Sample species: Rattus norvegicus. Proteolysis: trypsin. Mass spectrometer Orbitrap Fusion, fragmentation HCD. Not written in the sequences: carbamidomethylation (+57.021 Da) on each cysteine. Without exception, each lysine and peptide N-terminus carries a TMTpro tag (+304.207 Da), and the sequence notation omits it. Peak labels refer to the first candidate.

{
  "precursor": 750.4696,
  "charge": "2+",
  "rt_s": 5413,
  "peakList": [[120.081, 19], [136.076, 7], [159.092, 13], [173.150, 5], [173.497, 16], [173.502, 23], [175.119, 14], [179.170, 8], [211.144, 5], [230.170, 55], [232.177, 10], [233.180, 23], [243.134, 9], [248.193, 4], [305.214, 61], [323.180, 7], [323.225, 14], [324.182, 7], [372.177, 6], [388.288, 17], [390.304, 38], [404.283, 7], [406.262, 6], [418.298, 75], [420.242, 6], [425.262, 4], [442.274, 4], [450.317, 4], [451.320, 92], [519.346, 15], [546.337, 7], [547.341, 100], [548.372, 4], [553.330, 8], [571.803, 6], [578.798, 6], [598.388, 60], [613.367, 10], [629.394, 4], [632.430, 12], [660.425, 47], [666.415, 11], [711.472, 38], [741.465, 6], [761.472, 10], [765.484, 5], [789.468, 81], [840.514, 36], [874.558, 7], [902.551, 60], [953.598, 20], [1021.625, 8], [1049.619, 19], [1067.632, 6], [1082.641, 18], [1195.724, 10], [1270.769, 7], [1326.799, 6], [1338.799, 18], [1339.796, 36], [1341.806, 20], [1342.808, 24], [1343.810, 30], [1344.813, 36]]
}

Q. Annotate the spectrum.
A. b2 547.341, y1 451.320, b4 789.468, b1 418.298, whole tag 305.214, y2 598.388, b5 902.551, b3 660.425, a1 390.304, y3 711.472, y4 840.514, y5 953.598, b6 1049.619, immonium F 120.081, y6 1082.641, a2 519.346, a3 632.430, a4 761.472, EI internal 243.134, a6 1021.625, a5 874.558, EIE internal 372.177, parent-H2O++ 741.465

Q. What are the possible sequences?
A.
  LEIELFK (confidence 99%)

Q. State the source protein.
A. Vascular cell adhesion protein 1 (Vcam1, P29534), residues 148 to 154.

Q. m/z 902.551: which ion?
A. What appears at m/z 902.551 is b5, namely the first 5 residues (LEIEL), charge 1+.

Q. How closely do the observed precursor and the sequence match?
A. Theory gives m/z 750.4701; the error is then -0.6 ppm.